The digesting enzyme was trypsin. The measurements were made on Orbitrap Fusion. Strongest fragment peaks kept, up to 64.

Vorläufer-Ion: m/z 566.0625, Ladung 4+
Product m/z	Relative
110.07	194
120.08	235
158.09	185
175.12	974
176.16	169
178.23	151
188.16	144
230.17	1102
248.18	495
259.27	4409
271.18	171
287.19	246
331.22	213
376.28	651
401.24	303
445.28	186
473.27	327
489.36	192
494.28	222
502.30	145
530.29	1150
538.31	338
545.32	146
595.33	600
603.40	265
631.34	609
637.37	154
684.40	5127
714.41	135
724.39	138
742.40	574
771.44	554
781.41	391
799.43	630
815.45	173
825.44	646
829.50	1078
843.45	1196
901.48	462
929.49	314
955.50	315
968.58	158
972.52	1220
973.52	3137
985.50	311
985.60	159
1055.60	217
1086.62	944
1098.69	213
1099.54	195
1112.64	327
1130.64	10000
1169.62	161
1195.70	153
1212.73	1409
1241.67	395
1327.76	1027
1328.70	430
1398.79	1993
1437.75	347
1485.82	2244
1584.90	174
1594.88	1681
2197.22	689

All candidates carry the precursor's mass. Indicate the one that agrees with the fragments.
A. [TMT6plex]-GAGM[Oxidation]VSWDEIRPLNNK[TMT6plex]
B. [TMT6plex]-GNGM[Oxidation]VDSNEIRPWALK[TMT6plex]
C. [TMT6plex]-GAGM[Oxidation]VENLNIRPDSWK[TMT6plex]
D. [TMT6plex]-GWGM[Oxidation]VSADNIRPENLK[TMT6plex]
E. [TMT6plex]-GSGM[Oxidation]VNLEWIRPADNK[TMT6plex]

D.

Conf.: good
Peak labels: y1 at 376.28; y2 at 489.36; y3 at 603.40; y5 at 829.50; y6 at 985.60; y7 at 1098.69; y8 at 1212.73; y9 at 1327.76; y10 at 1398.79; y11 at 1485.82; y12 at 1584.90; b1 at 287.19; b2 at 473.27; b3 at 530.29; y6-17 at 968.58; y8-17 at 1195.70; b6-64 at 799.43; b8-64 at 985.50; b9-64 at 1099.54; a2 at 445.28; a3 at 502.30; tag ion at 230.17
Likely interfering peptide: [TMT6plex]-TYTFTIR (2+, m/z 565.82): y1 at 175.12; b2 at 494.28; b3 at 595.33; y5 at 637.37; b4 at 742.40; b5 at 843.45